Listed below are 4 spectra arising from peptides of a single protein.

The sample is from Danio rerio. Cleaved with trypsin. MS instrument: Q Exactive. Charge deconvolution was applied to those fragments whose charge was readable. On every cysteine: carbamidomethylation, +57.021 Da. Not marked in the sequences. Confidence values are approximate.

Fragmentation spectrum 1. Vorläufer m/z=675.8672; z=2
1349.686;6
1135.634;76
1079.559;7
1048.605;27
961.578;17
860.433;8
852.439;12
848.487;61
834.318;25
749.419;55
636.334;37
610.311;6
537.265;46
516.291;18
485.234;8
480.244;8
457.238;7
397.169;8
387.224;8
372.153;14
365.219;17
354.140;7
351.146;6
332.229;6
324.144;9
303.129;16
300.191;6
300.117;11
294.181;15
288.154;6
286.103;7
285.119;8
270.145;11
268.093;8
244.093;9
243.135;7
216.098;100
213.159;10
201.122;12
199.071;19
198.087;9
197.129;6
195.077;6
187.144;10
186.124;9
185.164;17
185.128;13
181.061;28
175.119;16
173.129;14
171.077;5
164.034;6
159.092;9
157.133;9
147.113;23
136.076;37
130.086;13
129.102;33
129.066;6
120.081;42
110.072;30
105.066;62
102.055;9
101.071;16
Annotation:
| m/z | ion |
|---|---|
| 147.113 | y1 +K |
| 294.181 | y2 +F |
| 365.219 | y3 +A |
| 480.244 | y4 +D |
| 537.265 | y5 +G |
| 636.334 | y6 +V |
| 749.419 | y7 +L |
| 848.487 | y8 +V |
| 961.578 | y9 +L |
| 1048.605 | y10 +S |
| 1135.634 | y11 +S |
| 216.098 | b2 +SQ |
| 303.129 | b3 +S |
| 129.102 | y1-H2O |
| 130.086 | y1-NH3 |
| 516.291 | y10-NH3++ |
| 198.087 | b2-H2O |
| 199.071 | b2-NH3 |
| 285.119 | b3-H2O |
| 286.103 | b3-NH3 |
| 372.153 | b4-H2O |
| 485.234 | b5-H2O |
| 173.129 | int. SL-CO |
| 185.164 | int. LV-CO |
| 201.122 | int. SL |
| 213.159 | int. LV |
| 244.093 | int. GDA |
| 270.145 | int. SSL-H2O |
| 288.154 | int. SSL |
| 300.191 | int. SLV |
| 387.224 | int. SSLV |
| 101.071 | imm. Q |
| 120.081 | imm. F |
Proposed peptides:
  SQSSLVLVGDAFK | secure, 99%

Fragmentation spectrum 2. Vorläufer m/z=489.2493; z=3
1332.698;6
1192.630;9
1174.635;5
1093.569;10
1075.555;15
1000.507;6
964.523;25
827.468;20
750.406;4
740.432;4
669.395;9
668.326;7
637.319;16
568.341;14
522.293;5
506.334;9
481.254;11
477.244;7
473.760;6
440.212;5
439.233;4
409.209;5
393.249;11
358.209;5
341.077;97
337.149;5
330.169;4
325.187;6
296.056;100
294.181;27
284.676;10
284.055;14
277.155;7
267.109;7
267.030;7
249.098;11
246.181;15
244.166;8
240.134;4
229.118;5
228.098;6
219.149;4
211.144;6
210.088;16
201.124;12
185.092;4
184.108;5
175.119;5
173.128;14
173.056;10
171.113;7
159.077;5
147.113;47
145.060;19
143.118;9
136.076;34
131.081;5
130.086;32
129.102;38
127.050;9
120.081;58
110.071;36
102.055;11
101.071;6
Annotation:
| m/z | ion |
|---|---|
| 147.113 | y1 +K |
| 246.181 | y2 +V |
| 393.249 | y3 +F |
| 506.334 | y4 +L |
| 669.395 | y5 +Y |
| 740.432 | y6 +A |
| 827.468 | y7 +S |
| 964.523 | y8 +H |
| 1093.569 | y9 +E |
| 1192.630 | y10 +V |
| 173.056 | b2 +DG |
| 129.102 | y1-H2O |
| 130.086 | y1-NH3 |
| 473.760 | y8-H2O++ |
| 1075.555 | y9-H2O |
| 1332.698 | y12-H2O |
| 145.060 | a2 |
| 131.081 | int. GT-CO |
| 159.077 | int. GT |
| 173.128 | int. TV-CO |
| 201.124 | int. TV |
| 229.118 | int. VE |
| 249.098 | int. EH-H2O |
| 267.109 | int. EH |
| 277.155 | int. YL |
| 102.055 | imm. E |
| 110.071 | imm. H |
| 120.081 | imm. F |
| 136.076 | imm. Y |
Proposed peptides:
  DGTVEHSAYLFVK | secure, 99%

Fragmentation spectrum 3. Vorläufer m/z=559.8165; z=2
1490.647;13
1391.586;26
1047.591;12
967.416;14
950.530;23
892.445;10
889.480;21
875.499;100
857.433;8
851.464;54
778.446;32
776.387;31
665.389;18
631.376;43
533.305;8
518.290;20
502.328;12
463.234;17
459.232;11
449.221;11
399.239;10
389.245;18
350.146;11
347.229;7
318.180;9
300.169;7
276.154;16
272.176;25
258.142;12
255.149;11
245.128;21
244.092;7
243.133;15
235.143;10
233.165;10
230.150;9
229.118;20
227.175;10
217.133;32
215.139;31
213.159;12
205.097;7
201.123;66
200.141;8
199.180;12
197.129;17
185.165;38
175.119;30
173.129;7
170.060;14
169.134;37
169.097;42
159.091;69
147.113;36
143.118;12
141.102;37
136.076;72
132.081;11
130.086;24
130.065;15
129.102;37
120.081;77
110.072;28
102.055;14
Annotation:
| m/z | ion |
|---|---|
| 147.113 | y1 +K |
| 276.154 | y2 +E |
| 389.245 | y3 +I |
| 502.328 | y4 +L |
| 665.389 | y5 +Y |
| 851.464 | y6 +W |
| 950.530 | y7 +V |
| 1047.591 | y8 +P |
| 169.097 | b2 +AP |
| 129.102 | y1-H2O |
| 130.086 | y1-NH3 |
| 258.142 | y2-H2O |
| 141.102 | a2 |
| 449.221 | int. VWY |
| 463.234 | int. WYL |
| 102.055 | imm. E |
| 136.076 | imm. Y |
| 159.091 | imm. W |
Proposed peptides:
  APVWYLIEK | secure, 99%

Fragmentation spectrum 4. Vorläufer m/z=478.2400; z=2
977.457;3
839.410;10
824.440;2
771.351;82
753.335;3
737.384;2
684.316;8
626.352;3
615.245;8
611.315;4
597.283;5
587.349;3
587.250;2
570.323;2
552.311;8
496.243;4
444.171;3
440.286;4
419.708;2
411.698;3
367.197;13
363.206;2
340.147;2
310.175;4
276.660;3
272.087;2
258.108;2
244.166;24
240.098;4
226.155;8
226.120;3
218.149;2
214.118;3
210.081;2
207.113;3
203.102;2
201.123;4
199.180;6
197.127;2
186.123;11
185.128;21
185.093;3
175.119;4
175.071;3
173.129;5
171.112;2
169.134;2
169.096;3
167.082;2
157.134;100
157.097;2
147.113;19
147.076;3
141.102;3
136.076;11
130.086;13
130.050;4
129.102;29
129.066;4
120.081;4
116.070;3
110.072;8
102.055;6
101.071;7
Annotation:
| m/z | ion |
|---|---|
| 147.113 | y1 +K |
| 310.175 | y2 +Y |
| 367.197 | y3 +G |
| 496.243 | y4 +E |
| 597.283 | y5 +T |
| 684.316 | y6 +S |
| 771.351 | y7 +S |
| 185.128 | b2 +AI |
| 129.102 | y1-H2O |
| 130.086 | y1-NH3 |
| 753.335 | y7-H2O |
| 157.134 | a2 |
| 244.166 | a3 |
| 147.076 | int. SS-CO |
| 173.129 | int. IS-CO |
| 175.071 | int. SS |
| 201.123 | int. IS |
| 102.055 | imm. E |
| 136.076 | imm. Y |
Proposed peptides:
  AISSTEGYK | secure, 99%

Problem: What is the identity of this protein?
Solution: Myomesin 2a (myom2a, E7EYE1).